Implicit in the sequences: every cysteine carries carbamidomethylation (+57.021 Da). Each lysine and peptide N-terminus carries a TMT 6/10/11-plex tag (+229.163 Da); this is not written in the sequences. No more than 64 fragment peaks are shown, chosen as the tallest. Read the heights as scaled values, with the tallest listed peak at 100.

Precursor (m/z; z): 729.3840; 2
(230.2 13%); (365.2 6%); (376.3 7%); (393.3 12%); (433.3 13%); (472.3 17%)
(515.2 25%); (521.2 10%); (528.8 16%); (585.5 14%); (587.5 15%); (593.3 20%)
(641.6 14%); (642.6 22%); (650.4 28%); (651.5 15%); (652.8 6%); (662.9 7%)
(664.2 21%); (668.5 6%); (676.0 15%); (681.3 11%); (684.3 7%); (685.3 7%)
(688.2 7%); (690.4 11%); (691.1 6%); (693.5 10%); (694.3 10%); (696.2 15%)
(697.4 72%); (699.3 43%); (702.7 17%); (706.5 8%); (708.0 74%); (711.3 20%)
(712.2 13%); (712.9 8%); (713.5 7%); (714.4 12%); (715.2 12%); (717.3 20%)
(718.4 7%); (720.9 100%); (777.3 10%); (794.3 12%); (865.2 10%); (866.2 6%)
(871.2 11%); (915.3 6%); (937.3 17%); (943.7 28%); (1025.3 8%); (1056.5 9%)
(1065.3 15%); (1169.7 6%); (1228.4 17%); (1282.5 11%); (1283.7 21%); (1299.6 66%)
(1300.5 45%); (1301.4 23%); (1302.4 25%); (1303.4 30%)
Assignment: YQCLACGK
Confidence in the match: firm
Mods: only the fixed ones
Calculated monoisotopic mass: 1456.7572 Da
Precursor error: -2.6 ppm
Cleavages seen: 7 of 7
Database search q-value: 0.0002
Observed mass: 1456.753 Da
Residues the ladder does not order: none
Matched peaks: 376.3 y1 +K | 433.3 y2 +G | 593.3 y3 +C | 777.3 y5 +LA | 937.3 y6 +C | 393.3 b1 +Y | 521.2 b2 +Q | 681.3 b3 +C | 794.3 b4 +L | 865.2 b5 +A | 1025.3 b6 +C | 365.2 a1 | 664.2 y4 or b3-NH3 | 1065.3 y7 or b7-NH3 | 866.2 b5 iso1

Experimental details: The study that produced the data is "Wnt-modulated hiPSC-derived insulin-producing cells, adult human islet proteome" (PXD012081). Biological source: Homo sapiens. Sample conditions: run type: fraction series; material: hiPSC-derived pancreatic endocrine cells and adult pancreatic islets (mixed in TMT pool); extract: basic pH reversed-phase peptide fraction. The peptides result from digestion with trypsin. Recorded with CID fragmentation (instrument: Orbitrap Fusion). MS2 resolution: low (0.5 m/z tolerance).